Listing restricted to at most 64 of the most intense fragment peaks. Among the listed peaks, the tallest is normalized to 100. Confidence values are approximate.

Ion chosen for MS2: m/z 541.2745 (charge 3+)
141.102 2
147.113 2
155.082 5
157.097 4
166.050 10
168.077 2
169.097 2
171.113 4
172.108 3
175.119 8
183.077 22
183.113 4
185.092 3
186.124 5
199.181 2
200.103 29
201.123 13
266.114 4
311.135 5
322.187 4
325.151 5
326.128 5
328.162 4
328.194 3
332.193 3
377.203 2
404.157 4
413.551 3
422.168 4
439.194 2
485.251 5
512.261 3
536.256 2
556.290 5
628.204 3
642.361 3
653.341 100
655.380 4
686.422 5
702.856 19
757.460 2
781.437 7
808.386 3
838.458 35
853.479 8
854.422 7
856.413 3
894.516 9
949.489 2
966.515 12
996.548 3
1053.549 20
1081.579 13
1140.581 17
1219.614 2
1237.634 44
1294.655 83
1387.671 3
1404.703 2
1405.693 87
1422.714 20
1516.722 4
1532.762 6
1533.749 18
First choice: AQQGPSSQGKPAYFR
Chance of being right: 99%
PTMs: none
Molecular formula: C71H108N22O22
Calculated monoisotopic mass: 1620.8009 Da
Mass error: +0.5 ppm
Explained intensity: 80%
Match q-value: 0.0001
Protein match: Protein lin-28 homolog A (Lin28a, Q8K3Y3)
Protein's organism: Mus musculus
Order not fixed by the main ion series: A1-Q2
Fragment annotation: 653.341 [y5]; 1405.693 [y13-17]; 1294.655 [y12]; 1237.634 [y11]; 838.458 [y7]; 200.103 [b2]; 183.077 [b2-17]; 1053.549 [y9]; 1422.714 [y13]; 702.856 [y13-18(2+)]; 1533.749 [y14-17]; 1140.581 [y10]; 966.515 [y8]; 175.119 [y1]; 781.437 [y6]; 1532.762 [y14-18]; 311.135 [b3-17]; 155.082 [GP internal]; 186.124 [GK internal]; 485.251 [y3]; 556.290 [y4]; 322.187 [y2]; 157.097 [PS-28 internal]; 328.162 [b3]; 185.092 [PS internal]; 172.108 [a2]; 949.489 [y8-17]; 1404.703 [y13-18]; 141.102 [PA-28 internal]; 169.097 [PA internal]; 1219.614 [y11-18]

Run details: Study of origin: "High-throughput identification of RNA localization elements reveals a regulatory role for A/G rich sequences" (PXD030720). Biological source: Mus musculus. Conditions of this sample: material: RNA pull-down eluate from differentiated neuronal cell lysate; extract: desthiobiotinylated RNA affinity purification. Digestion was done with trypsin. Spectra were acquired on Q Exactive HF. Processing: isotope clusters collapsed and converted to charge 1; other peaks left as measured.